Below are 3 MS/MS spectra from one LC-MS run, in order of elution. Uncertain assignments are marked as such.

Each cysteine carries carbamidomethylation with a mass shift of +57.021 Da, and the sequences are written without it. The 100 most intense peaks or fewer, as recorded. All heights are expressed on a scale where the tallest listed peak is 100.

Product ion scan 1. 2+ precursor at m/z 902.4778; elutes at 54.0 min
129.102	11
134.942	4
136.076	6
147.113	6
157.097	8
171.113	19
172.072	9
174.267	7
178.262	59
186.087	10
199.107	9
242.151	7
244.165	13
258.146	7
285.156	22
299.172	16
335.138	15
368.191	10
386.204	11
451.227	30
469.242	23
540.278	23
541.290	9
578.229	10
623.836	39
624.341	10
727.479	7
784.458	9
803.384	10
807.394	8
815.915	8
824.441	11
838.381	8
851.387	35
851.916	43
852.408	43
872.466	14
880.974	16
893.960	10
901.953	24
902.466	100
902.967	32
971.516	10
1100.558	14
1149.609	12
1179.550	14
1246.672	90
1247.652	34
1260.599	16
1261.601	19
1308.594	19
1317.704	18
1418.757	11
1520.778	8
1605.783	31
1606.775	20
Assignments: {"1246.672": "y11", "623.836": "y11++", "540.278": "b5-H2O", "469.242": "b4-H2O", "285.156": "b2", "1317.704": "y12", "1149.609": "y10", "386.204": "b3", "1418.757": "y13", "824.441": "y15++", "129.102": "a1", "893.960": "parent-NH3++", "368.191": "b3-H2O", "624.341": "y11++ 13C", "815.915": "y15-NH3++", "807.394": "y7-H2O", "157.097": "b1", "258.146": "y2-H2O", "147.113": "y1"}
Top hit: [Carbamyl]-IQTTAPPVKESSFVEK (prob. 0.40)

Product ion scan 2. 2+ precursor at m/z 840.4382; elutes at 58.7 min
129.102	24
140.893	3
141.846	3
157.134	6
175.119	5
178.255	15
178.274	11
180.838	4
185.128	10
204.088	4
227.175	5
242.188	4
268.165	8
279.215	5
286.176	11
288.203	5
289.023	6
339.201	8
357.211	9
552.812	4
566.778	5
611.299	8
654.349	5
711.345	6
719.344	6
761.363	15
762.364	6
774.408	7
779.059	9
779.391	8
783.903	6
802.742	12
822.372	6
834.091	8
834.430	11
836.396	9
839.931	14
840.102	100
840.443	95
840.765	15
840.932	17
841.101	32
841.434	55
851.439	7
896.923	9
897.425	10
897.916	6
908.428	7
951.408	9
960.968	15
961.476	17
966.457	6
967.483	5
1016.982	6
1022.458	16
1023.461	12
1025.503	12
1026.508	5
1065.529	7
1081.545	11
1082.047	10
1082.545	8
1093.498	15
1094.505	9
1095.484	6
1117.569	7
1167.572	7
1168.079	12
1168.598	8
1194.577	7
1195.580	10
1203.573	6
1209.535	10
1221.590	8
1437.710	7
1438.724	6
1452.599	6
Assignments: {"834.430": "y6-NH3", "1195.580": "y9 13C", "357.211": "b3", "339.201": "b3-H2O", "1194.577": "y9", "774.408": "y12-H2O++", "1437.710": "y11", "1065.529": "y8", "851.439": "y6", "1438.724": "y11 13C", "966.457": "y7", "719.344": "y11++", "288.203": "y2", "175.119": "y1", "242.188": "b2"}
Top hit: LKDKEVDFWTELR isolated at M+1 (prob. 0.90)

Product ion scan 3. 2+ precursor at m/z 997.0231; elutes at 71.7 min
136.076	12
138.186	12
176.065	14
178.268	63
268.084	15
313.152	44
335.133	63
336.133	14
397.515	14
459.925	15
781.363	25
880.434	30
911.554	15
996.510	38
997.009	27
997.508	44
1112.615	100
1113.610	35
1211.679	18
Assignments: {"1112.615": "y10", "1113.610": "y10 13C", "880.434": "b7", "781.363": "b6", "1211.679": "y11"}
Top hit: LWNTEHVPSMVLPALER isolated at M+1 (prob. 0.60)

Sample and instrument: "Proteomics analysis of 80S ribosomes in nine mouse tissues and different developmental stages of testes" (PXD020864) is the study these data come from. Organism of origin: Mus musculus. Recorded for this sample: material: liver; time: adult; extract: 80S ribosome (monosome) proteins. The enzyme used for digestion was trypsin. The fragmentation method was HCD, and the measurements were made on Orbitrap Fusion Lumos.